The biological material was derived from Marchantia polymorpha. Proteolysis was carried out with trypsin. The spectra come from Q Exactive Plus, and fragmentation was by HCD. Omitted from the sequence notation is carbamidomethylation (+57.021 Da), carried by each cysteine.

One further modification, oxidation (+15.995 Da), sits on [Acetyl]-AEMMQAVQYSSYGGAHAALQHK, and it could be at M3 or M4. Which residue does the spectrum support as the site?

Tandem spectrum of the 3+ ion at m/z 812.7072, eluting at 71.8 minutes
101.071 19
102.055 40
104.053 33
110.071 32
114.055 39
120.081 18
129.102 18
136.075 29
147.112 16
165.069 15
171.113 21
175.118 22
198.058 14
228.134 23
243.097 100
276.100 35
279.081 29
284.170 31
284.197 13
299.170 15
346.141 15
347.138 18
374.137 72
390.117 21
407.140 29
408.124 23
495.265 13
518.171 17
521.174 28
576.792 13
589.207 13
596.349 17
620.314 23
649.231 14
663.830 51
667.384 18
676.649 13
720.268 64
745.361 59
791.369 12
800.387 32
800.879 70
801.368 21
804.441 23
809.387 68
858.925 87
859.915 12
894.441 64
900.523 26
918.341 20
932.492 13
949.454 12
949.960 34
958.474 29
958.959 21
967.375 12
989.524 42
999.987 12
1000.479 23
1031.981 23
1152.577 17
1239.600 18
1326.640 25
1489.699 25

Agreement with b3 at 374.137 and y19²⁺ at 1031.981 is found for M4 but not for M3. Site assignment: M4 ([Acetyl]-AEMM[Oxidation]QAVQYSSYGGAHAALQHK).

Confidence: 99%
Matched peaks:
- y1, 147.112
- y2, 284.170
- y5, 596.349
- y6, 667.384
- y7, 804.441
- y9, 932.492
- y10, 989.524
- y10²⁺, 495.265
- y11, 1152.577
- y11²⁺, 576.792
- y12, 1239.600
- y12²⁺, 620.314
- y13, 1326.640
- y13²⁺, 663.830
- y14, 1489.699
- y14²⁺, 745.361
- y15²⁺, 809.387
- y16²⁺, 858.925
- y17²⁺, 894.441
- y18²⁺, 958.474
- y19²⁺, 1031.981
- b1, 114.055
- b2, 243.097
- b3, 374.137
- b4, 521.174
- b5, 649.231
- b6, 720.268
- y1-H2O, 129.102
- y15-H2O²⁺, 800.387
- y15-NH3²⁺, 800.879
- y18-H2O²⁺, 949.454
- y18-NH3²⁺, 949.960
- y19-CH4SO²⁺, 999.987
- a3, 346.141
- parent-CH4SO³⁺, 791.369
- int AV, 171.113
- int VQ, 228.134
- int M[Oxidation]Q, 276.100
- int MM[Oxidation], 279.081
- int QAV, 299.170
- int M[Oxidation]QA, 347.138
- int EMM[Oxidation]-H2O, 390.117
- int MM[Oxidation]Q, 407.140
- int EMM[Oxidation], 408.124
- immonium Q, 101.071
- immonium E, 102.055
- immonium M, 104.053
- immonium H, 110.071
- immonium Y, 136.075